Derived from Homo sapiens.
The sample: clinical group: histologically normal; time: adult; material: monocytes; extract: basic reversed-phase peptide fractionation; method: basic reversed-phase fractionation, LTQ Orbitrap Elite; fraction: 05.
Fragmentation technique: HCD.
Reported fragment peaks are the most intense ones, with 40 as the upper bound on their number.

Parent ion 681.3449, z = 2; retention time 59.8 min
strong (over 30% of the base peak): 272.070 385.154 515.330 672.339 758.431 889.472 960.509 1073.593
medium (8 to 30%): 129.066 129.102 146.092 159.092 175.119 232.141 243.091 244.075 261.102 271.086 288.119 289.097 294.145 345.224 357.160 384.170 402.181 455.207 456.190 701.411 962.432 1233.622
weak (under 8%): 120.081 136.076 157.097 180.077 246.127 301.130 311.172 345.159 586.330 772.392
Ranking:
#1 QC[+57.0215]LAMGWGLLGR, 0.99
PTMs: carbamidomethylation on C2
Monoisotopic mass: 1360.6744 Da
Matched intensity: 80%
Neutral mass: 1360.675 Da
Residues the ladder does not order: G8-L9
Ions assigned: 175.119 = y1, 232.141 = y2, 345.224 = y3, 515.330 = y5, 701.411 = y6, 758.431 = y7, 889.472 = y8, 960.509 = y9, 1073.593 = y10, 1233.622 = y11, 289.097 = b2, 402.181 = b3, 271.086 = b2-H2O, 272.070 = b2-NH3, 384.170 = b3-H2O, 385.154 = b3-NH3, 455.207 = b4-H2O, 456.190 = b4-NH3, 261.102 = a2, 672.339 = precursor-H2O(2+), 301.130 = int GWG, 345.159 = int C[+57.0215]LA, 159.092 = Imm-W